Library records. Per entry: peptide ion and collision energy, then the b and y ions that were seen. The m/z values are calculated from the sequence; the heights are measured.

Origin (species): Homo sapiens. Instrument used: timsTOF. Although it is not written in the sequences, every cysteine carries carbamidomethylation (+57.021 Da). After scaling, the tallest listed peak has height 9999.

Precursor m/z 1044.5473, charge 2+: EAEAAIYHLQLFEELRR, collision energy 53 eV
401.167:6884 "b4"
472.204:9999 "b5"
573.347:4262 "y4"
585.288:8525 "b6"
748.351:2788 "b7"
849.458:6391 "y6"
885.410:5082 "b8"
962.542:5576 "y7"
1203.684:5000 "y9"
1386.705:738 "b12"
1644.790:5082 "b14"

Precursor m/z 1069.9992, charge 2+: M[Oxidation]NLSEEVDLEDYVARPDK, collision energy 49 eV
359.193:9999 "y3"
375.170:7157 "b3"
515.294:2964 "y4"
586.331:8393 "y5"
685.399:2715 "y6"
848.462:7284 "y7"
934.382:7157 "b8"
963.489:5429 "y8"
1092.532:5307 "y9"
1205.616:5556 "y10"

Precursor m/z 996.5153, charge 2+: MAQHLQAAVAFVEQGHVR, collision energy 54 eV
331.143:3923 "b3"
411.246:8232 "y3"
468.202:4692 "b4"
468.268:5307 "y4"
581.286:9999 "b5"
596.326:6308 "y5"
709.345:5771 "b6"
725.369:3615 "y6"
780.382:3923 "b7"
824.437:3845 "y7"
851.419:5693 "b8"
950.488:2693 "b9"
971.506:2846 "y8"
1021.525:2768 "b10"
1042.543:4231 "y9"
1212.648:2768 "y11"
1283.686:3691 "y12"
1411.744:6767 "y13"
1524.828:2922 "y14"

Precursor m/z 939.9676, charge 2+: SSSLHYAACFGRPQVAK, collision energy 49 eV
317.218:5327 "y3"
375.187:7719 "b4"
512.246:9999 "b5"
542.330:4672 "y5"
675.310:4782 "b6"
746.347:5761 "b7"
817.384:6738 "b8"
902.521:2934 "y8"
1062.551:4021 "y9"
1204.625:4130 "y11"
1337.606:8910 "b12"
1367.689:4130 "y12"